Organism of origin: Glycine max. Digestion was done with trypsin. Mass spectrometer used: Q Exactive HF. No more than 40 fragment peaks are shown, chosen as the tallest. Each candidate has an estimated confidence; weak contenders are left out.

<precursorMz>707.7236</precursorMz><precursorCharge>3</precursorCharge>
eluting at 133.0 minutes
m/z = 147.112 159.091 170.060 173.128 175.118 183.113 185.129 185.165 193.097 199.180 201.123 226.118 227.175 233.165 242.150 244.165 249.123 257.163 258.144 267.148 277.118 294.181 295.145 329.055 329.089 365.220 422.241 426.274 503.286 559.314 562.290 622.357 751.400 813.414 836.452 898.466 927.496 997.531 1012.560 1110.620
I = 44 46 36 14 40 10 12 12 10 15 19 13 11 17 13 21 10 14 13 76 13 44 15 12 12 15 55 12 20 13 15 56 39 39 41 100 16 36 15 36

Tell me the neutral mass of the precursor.
Mass (neutral) 2120.149 Da, computed as (m/z − 1.00728) × 3.

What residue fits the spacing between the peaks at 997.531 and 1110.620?
The residue mass of leucine or isoleucine (L/I) is 113.084, which matches the gap of 113.089.

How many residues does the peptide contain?
19 residues.

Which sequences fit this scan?
VKEEAQQLALIFETVGAFK
Chance of being right: 0.99
Other contenders: none

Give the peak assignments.
147.112 = y1; 173.128 = internal-TV-28; 183.113 = y3^2; 185.129 = internal-LA; 199.180 = internal-LI-28; 201.123 = internal-TV; 227.175 = internal-LI; 242.150 = internal-QL; 249.123 = internal-FE-28; 258.144 = internal-KE; 277.118 = internal-FE; 294.181 = y2; 365.220 = y3; 422.241 = y4; 426.274 = internal-QLAL; 503.286 = internal-LIFE; 622.357 = y6; 751.400 = y7; 813.414 = b7; 898.466 = y8; 997.531 = b9; 1110.620 = b10

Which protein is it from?
Large ribosomal subunit protein bL9c (GLYMA_11G192500, I1LKZ0), residues 111 to 129; the same sequence is also encoded elsewhere (other genes: 3).

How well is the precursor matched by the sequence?
A theoretical m/z of 707.7245 puts the error at -1.3 ppm.